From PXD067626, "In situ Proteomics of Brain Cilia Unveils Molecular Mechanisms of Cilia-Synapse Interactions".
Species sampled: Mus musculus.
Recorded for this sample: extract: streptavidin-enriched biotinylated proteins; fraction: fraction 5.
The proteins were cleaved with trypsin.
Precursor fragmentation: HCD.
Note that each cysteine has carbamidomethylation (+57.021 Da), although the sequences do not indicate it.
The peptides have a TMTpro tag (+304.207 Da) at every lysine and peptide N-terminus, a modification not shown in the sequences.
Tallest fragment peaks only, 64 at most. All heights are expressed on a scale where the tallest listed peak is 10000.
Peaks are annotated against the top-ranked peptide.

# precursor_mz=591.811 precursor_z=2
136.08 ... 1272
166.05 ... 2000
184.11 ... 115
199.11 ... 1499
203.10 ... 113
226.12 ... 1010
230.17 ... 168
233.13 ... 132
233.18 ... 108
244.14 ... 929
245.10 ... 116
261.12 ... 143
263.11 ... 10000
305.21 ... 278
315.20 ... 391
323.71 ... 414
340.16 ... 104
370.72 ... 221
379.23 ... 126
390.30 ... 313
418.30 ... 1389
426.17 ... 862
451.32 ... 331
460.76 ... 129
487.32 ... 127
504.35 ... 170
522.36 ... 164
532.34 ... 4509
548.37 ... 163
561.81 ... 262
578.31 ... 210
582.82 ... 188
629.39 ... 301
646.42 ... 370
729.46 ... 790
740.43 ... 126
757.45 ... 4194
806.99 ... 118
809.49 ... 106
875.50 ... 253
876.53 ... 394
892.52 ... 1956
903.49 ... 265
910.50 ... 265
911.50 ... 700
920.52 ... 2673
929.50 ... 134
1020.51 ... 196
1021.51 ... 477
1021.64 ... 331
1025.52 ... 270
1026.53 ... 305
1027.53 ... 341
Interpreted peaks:
ion	m/z
y1	166.05
y2	263.11
y3	426.17
b1	418.30
b2	532.34
b3	629.39
b4	757.45
b5	920.52
y2-CH4SO	199.11
y2-H2O	245.10
b4-NH3	740.43
b5-NH3	903.49
a1	390.30
a2	504.35
a4	729.46
a5	892.52
internal-PQ	226.12
internal-YP-CO	233.13
internal-YP	261.12
internal-NPQ	340.16
imm Y	136.08
tag ion	305.21
ID: LNPQYPM(ox)
How sure: 0.99
Modifications: oxidation on M7
Calculated monoisotopic mass: 1181.6075 Da
Bonds covered: 6 of 6
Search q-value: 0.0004
Protein match: Serine/threonine-protein phosphatase 2A 56 kDa regulatory subunit (Ppp2r5d, Q7TNL5)
Protein's organism: Mus musculus
Precursor neutral mass: 1181.607 Da
Peptide ends: one end was not made by the enzyme